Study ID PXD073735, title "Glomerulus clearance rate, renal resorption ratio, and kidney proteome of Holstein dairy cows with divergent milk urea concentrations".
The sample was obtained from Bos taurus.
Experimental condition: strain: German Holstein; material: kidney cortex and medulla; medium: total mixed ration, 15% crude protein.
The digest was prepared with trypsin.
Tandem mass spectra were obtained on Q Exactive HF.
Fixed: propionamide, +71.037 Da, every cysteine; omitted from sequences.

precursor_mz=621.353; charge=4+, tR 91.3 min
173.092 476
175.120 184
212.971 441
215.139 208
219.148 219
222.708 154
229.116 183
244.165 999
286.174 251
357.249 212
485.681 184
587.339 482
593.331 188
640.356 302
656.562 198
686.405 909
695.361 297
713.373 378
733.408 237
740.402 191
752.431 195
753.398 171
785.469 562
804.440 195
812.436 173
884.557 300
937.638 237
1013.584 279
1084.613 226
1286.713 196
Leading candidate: TALLDAAGVASLLTTAEVVVTEIPK
ID confidence: 99%
Other possibilities: nothing close
Chemical formula: C111H192N26O37 | Intensity explained: 68% | Cleavages seen: 14 of 24 | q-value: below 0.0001 | Protein: 60 kDa heat shock protein, mitochondrial (HSPD1, P31081) | Position in protein: 527-551 | Species: Bos taurus | Observed mass: 2481.383 Da | Stretches of unproven order: T1-A2, L4-G8, A10-L13, T21-E22, P24-K25
Fragment matches: 173.092 -> b2; 215.139 -> int. LT; 229.116 -> int. LD; 244.165 -> y2; 286.174 -> b3; 357.249 -> y3; 587.339 -> y5; 593.331 -> y11++; 686.405 -> y6; 695.361 -> b8-H2O; 713.373 -> b8; 785.469 -> y7; 812.436 -> b9; 884.557 -> y8; 1013.584 -> y9; 1084.613 -> y10; 1286.713 -> y12